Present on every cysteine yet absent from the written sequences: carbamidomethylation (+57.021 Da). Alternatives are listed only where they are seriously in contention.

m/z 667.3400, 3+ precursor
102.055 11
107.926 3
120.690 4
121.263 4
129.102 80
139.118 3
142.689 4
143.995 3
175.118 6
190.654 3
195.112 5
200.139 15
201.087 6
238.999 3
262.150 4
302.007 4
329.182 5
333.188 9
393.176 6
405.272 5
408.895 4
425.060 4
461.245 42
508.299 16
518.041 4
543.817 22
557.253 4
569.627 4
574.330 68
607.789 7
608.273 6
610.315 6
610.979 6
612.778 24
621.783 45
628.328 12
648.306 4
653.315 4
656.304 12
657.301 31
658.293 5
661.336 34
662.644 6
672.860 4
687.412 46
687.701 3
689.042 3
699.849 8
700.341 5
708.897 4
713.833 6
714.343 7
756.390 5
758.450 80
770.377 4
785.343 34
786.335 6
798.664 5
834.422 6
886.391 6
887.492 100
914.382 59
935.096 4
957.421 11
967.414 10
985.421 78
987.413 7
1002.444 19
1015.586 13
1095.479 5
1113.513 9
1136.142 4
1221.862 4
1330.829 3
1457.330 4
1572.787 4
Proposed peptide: (ac)-ERQEAEEAKEALLQASR
Match confidence: 99%
PTMs: acetylation on the N-terminus | Molecular formula: C82H138N26O32 | Matched intensity: 74% | Backbone bonds with an ion: 12 of 16 | Source protein: Moesin (MSN, P26038) | Protein positions: 392-408 | Taxon: Homo sapiens | Measured neutral mass: 1998.998 Da | Order not shown by the fragments: E1-A5
Peak annotations: 102.055: imm. E; 175.118: y(1)+; 200.139: int(AK); 201.087: int(EA); 262.150: y(2)+; 329.182: int(EAK); 333.188: y(3)+; 393.176: b(6)++; 461.245: y(4)+; 508.299: y(9)++; 543.817: y(10)++; 557.253: b(9)++; 574.330: y(5)+; 612.778: b(10)-H2O++; 621.783: b(10)++; 648.306: b(11)-H2O++; 656.304: b(5)+; 657.301: b(11)++; 661.336: prec-H2O+++; 672.860: y(12)++; 687.412: y(6)+; 713.833: b(12)++; 758.450: y(7)+; 770.377: b(13)++; 785.343: b(6)+; 834.422: b(14)++; 886.391: a(7)+; 887.492: y(8)+; 914.382: b(7)+; 957.421: a(8)+; 967.414: b(8)-H2O+; 985.421: b(8)+; 1015.586: y(9)+; 1113.513: b(9)+

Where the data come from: The sample material stems from Homo sapiens. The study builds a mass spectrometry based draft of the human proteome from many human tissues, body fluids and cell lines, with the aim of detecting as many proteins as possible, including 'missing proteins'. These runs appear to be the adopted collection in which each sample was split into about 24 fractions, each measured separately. Protein digestion was performed with trypsin. Which fragmentation method? HCD.